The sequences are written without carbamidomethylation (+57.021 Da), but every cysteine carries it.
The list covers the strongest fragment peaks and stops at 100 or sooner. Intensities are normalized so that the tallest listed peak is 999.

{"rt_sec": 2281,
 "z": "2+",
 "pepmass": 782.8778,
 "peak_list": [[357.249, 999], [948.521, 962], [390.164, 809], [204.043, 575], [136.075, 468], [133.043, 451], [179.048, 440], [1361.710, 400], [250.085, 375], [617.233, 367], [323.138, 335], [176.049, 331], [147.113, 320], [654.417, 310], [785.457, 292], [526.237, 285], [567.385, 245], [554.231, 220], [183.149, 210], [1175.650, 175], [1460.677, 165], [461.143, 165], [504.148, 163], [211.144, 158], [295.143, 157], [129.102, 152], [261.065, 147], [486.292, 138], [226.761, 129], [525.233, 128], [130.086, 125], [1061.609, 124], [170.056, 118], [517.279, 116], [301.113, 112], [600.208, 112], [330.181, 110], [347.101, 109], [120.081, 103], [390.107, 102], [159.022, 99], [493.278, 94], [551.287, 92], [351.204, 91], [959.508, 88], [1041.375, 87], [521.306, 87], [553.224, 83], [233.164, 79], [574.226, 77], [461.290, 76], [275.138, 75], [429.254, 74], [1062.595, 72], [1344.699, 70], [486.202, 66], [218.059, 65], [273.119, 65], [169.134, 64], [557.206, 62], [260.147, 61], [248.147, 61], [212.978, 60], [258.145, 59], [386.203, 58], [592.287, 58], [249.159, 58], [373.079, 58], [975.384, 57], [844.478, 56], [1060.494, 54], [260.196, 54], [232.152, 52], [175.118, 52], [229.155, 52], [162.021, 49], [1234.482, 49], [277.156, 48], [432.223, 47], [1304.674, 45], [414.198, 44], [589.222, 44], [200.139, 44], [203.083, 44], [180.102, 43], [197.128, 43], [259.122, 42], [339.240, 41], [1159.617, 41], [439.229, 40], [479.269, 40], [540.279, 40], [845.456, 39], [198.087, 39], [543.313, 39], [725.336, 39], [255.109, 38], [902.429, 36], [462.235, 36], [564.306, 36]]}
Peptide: (carb)-CGENIYMSPIPLK
Est. probability: 0.90
Modifications: carbamylation on the N-terminus; Monoisotopic mass: 1563.7425 Da; Backbone bonds with an ion: 11 of 12; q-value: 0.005; Protein: BATXCRISP1 (A0A1L8D673); Location: 92-104
Identified fragments: y1 147.11; y2 260.20; y3 357.25; y5 567.39; y6 654.42; y7 785.46; y8 948.52; y9 1061.61; y10 1175.65; y12 1361.71; b1 204.04; b2 261.07; b3 390.11; b4 504.15; b5 617.23; y1-H2O 129.10; y1-NH3 130.09; y3-H2O 339.24; b5-NH3 600.21; a1 176.05; internal PI-CO 183.15; internal PI 211.14; internal IY-CO 249.16; internal IY 277.16; internal GEN 301.11; internal GENI 414.20; C(cam) immonium 133.04; Y immonium 136.08

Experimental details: The sample: material: venom (pooled per species); extract: in-solution tryptic digest (FASP); setting: wild-caught, Amazon rainforest. Digestion enzyme: trypsin. Run on Orbitrap Exploris 480.